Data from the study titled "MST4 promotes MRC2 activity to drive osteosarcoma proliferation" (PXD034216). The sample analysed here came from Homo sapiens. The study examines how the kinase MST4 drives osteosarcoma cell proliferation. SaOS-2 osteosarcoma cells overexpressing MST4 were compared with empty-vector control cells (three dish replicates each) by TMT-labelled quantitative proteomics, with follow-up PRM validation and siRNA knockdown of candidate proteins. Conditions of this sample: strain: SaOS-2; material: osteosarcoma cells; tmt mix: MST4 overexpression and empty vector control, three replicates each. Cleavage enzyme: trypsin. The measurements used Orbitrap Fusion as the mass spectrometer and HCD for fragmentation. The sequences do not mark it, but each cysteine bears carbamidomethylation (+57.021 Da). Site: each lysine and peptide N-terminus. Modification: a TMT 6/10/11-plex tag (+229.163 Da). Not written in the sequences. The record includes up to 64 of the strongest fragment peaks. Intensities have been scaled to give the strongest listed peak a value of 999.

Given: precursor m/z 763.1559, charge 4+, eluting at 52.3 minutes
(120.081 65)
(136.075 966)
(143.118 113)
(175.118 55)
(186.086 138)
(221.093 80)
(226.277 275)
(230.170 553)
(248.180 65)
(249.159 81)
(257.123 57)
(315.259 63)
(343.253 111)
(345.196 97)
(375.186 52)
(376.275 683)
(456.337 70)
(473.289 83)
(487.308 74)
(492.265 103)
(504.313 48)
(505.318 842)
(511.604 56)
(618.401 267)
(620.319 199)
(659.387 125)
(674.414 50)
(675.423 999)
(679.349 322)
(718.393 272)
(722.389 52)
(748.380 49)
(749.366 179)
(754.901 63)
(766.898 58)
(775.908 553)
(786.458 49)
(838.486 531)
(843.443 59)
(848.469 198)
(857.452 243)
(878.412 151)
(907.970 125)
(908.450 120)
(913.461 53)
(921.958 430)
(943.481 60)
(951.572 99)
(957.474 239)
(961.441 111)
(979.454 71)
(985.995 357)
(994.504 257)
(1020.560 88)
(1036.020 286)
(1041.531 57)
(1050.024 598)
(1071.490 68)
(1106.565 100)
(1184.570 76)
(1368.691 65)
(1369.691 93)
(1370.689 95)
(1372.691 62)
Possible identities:
- DFQEETVKDYEAGQLYGLEK [secure, 99%]
Formula: C129[13C]12H216N27[15N]3O44
Intensity explained: 71%
Backbone bonds with an ion: 17 of 19
Residues the ladder does not order: V7-K8, Y10-E11
Peak annotations:
imm F 120.081
imm Y 136.075
internal GQ 186.086
internal YG 221.093
tag ion 230.170
internal AGQ 257.123
b1 345.196
y1 376.275
internal KD 473.289
y2-H2O 487.308
b2 492.265
y2 505.318
y3 618.401
b3 620.319
y4 675.423
b8^2+ 718.393
b4 749.366
b9-H2O^2+ 766.898
b9^2+ 775.908
y5 838.486
b5 878.412
b11^2+ 921.958
y6 951.572
b12^2+ 957.474
b6-H2O 961.441
b6 979.454
b13^2+ 985.995
b14^2+ 1050.024
b15^2+ 1106.565